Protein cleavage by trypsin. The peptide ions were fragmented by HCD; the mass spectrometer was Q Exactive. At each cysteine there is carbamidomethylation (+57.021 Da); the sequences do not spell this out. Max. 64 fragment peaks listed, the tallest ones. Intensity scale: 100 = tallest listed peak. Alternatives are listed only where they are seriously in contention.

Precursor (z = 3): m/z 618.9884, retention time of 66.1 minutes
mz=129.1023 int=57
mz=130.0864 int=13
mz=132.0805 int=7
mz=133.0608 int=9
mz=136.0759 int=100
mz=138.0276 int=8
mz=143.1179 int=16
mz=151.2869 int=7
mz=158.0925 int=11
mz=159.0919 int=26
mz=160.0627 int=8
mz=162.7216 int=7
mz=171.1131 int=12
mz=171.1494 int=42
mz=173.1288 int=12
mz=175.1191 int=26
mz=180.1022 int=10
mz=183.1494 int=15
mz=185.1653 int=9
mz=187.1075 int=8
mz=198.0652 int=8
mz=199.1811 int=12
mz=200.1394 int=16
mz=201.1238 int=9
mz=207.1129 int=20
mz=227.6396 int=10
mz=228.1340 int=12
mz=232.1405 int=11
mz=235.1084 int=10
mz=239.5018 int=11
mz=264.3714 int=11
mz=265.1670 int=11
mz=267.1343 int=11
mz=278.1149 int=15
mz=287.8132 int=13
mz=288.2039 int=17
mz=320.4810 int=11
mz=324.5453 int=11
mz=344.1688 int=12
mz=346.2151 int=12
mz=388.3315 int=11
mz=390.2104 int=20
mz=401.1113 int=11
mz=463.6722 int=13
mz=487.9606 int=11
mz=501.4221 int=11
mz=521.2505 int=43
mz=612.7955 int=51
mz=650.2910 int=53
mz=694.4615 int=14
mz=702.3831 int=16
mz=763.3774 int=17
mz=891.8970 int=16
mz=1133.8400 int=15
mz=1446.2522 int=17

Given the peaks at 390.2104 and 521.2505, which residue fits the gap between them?
The spacing comes out at 131.0401. That corresponds to methionine (M), residue mass 131.0405.

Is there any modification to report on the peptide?
No, none.

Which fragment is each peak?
{"175.1191": "y1 +R", "232.1405": "y2 +G", "390.2104": "y4 +SA", "521.2505": "y5 +M", "650.2910": "y6 +E", "763.3774": "y7 +L", "171.1131": "b2 +VA", "228.1340": "b3 +G", "702.3831": "b7", "158.0925": "y1-NH3", "143.1179": "a2", "200.1394": "a3", "136.0759": "Imm-Y"}

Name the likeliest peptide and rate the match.
VAGVDLFYNLLEMSAGR [high]